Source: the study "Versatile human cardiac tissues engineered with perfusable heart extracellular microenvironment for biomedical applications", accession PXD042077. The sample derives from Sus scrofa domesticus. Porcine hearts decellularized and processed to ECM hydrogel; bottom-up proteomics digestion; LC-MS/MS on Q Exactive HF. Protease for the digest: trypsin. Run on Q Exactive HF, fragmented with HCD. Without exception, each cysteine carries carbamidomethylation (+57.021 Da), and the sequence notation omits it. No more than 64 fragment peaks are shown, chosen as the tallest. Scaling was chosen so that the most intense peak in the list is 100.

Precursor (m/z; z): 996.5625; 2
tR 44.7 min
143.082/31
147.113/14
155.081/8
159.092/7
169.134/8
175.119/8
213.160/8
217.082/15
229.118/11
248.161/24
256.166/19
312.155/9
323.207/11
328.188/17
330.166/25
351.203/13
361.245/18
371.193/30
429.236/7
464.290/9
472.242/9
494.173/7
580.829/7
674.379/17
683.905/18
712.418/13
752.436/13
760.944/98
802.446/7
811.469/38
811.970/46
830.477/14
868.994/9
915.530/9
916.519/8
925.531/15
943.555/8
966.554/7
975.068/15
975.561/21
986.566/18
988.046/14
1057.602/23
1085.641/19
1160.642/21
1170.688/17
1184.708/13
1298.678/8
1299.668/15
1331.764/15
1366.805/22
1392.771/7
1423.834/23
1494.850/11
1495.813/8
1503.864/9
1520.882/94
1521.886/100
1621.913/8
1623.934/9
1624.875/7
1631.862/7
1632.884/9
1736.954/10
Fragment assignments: y_1 (147.113) | y_2 (248.161) | y_3 (361.245) | y_6 (674.379) | y_7 (830.477) | y_8 (943.555) | y_9 (1057.602) | y_10 (1170.688) | y_12 (1366.805) | y_12(2+) (683.905) | y_13 (1423.834) | y_13(2+) (712.418) | y_14 (1520.882) | y_14(2+) (760.944) | y_15 (1621.913) | y_15(2+) (811.469) | y_16 (1736.954) | y_17(2+) (925.531) | b_1 (143.082) | b_2 (256.166) | b_3 (371.193) | b_4 (472.242) | b_15 (1631.862) | y_14-NH3 (1503.864) | y_14-NH3(2+) (752.436) | y_17-H2O(2+) (916.519) | parent-NH3(2+) (988.046) | int PG (155.081) | int VL (213.160) | int DT (217.082) | int LD (229.118) | int LDT-H2O (312.155) | int LDT (330.166) | int PGPV (351.203) | int PGPVL (464.290) | y_15(2+) iso1 (811.970) | y_14 iso1 (1521.886)
Rank 1: (+43.01)-VLDTPGPVLNLRPTDITK 0.90
PTMs: carbamylation on the N-terminus; Elemental formula: C88H150N24O28; Bond coverage: 14 of 17; Precursor neutral mass: 1991.110 Da